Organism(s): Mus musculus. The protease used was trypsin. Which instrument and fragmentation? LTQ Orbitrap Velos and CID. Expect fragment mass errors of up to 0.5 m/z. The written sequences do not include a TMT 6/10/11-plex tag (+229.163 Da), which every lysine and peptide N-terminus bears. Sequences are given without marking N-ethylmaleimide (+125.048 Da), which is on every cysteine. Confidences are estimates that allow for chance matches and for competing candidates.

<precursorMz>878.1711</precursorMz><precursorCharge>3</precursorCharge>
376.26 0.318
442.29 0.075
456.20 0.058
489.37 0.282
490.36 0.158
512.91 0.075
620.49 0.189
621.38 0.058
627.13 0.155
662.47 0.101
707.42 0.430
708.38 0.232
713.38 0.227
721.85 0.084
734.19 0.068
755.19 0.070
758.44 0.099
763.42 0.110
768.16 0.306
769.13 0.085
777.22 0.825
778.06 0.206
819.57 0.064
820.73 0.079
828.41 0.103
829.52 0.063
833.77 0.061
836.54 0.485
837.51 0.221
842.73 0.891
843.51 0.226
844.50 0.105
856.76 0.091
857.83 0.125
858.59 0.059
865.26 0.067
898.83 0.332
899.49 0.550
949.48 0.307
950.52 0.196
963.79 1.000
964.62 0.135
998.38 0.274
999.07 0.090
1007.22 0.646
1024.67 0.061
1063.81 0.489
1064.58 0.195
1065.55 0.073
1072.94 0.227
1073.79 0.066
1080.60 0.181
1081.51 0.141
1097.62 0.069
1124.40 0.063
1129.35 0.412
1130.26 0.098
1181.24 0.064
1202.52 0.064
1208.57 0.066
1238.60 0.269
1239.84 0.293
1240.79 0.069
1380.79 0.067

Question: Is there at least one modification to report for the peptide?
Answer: Modifications to report: none.

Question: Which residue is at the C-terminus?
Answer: K, lysine.

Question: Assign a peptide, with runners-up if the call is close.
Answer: {"AGKPVICATQMLESMIK": "high"}

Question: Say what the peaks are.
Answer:
- b13++, 963.79
- b11++, 842.73
- b10++, 777.22
- b14++, 1007.22
- b12++, 899.49
- y5, 836.54
- y4, 707.42
- b16++, 1129.35
- y1, 376.26
- y6, 949.48
- b10-H2O++, 768.16
- y2, 489.37
- y4 iso1, 708.38
- b15++, 1072.94
- b9++, 713.38
- y5 iso1, 837.51
- y6 iso1, 950.52
- y3, 620.49
- y7, 1080.60
- b7++, 627.13
- y7 iso1, 1081.51
- b8++, 662.47
- b6++, 512.91
- y10, 1380.79
- y8, 1208.57
- b6, 1024.67
- b5++, 456.20
- y3 iso1, 621.38

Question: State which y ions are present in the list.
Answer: y1, y2, y3, y4, y5, y6, y7, y8 and y10.